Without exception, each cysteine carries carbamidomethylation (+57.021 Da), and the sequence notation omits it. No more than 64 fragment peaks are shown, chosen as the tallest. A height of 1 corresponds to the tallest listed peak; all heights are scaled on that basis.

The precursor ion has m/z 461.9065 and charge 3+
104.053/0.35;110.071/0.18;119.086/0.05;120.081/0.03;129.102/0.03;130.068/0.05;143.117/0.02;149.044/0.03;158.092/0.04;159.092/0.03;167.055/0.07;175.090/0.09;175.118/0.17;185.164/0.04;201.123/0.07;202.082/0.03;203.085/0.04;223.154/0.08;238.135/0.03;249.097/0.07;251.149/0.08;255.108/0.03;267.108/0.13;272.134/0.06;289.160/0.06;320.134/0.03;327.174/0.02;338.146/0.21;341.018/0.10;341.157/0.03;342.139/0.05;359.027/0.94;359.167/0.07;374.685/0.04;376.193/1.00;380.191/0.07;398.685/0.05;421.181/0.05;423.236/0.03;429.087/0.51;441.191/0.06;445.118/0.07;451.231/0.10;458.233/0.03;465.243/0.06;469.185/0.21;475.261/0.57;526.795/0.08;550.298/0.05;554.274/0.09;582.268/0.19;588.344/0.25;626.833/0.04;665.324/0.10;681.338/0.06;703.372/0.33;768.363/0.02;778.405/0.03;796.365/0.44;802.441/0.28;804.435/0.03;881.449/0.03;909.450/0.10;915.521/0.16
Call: MAEHIVDLVSNR, probability 0.99
Theoretical neutral mass: 1382.6976 Da | Mass error: +0.0 ppm | Matched intensity: 70% | Backbone bonds with an ion: 11 of 11 | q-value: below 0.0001 | Protein match: Glycerol-3-phosphate dehydrogenase (BATR1942_02250, A0ABM5LUL1) | Protein's organism: Bacillus atrophaeus | Neutral mass: 1382.698 Da | Order not fixed by the main ion series: none
Matched peaks:
104.053/0.35 [imm M];110.071/0.18 [imm H];119.086/0.05 [?];120.081/0.03 [?];129.102/0.03 [?];130.068/0.05 [?];143.117/0.02 [?];149.044/0.03 [?];158.092/0.04 [y(1)-NH3];159.092/0.03 [?];167.055/0.07 [?];175.090/0.09 [a(2)];175.118/0.17 [y(1)];185.164/0.04 [?];201.123/0.07 [?];202.082/0.03 [int. SN];203.085/0.04 [b(2)];223.154/0.08 [int. HI-CO];238.135/0.03 [y(4)++];249.097/0.07 [int. EH-H2O];251.149/0.08 [int. HI];255.108/0.03 [?];267.108/0.13 [int. EH];272.134/0.06 [y(2)-NH3];289.160/0.06 [y(2)];320.134/0.03 [int. AEH-H2O];327.174/0.02 [?];338.146/0.21 [int. AEH];341.018/0.10 [?];341.157/0.03 [?];342.139/0.05 [?];359.027/0.94 [?];359.167/0.07 [y(3)-NH3];374.685/0.04 [?];376.193/1.00 [y(3)];380.191/0.07 [int. EHI];398.685/0.05 [b(7)++];421.181/0.05 [?];423.236/0.03 [?];429.087/0.51 [?];441.191/0.06 [a(4)];445.118/0.07 [?];451.231/0.10 [int. AEHI];458.233/0.03 [y(4)-NH3];465.243/0.06 [int. HIVD];469.185/0.21 [b(4)];475.261/0.57 [y(4)];526.795/0.08 [y(9)++];550.298/0.05 [?];554.274/0.09 [a(5)];582.268/0.19 [b(5)];588.344/0.25 [y(5)];626.833/0.04 [y(11)++];665.324/0.10 [?];681.338/0.06 [b(6)];703.372/0.33 [y(6)];768.363/0.02 [?];778.405/0.03 [?];796.365/0.44 [b(7)];802.441/0.28 [y(7)];804.435/0.03 [?];881.449/0.03 [a(8)];909.450/0.10 [b(8)];915.521/0.16 [y(8)]

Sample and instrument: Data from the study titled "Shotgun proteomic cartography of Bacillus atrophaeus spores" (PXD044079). The sample derives from Bacillus atrophaeus ATCC 9372. Sample conditions: strain: ATCC 9372; material: spores; extract: SDS-PAGE single band, trypsin digest. The protease here was trypsin. The peptides were measured on Q Exactive HF.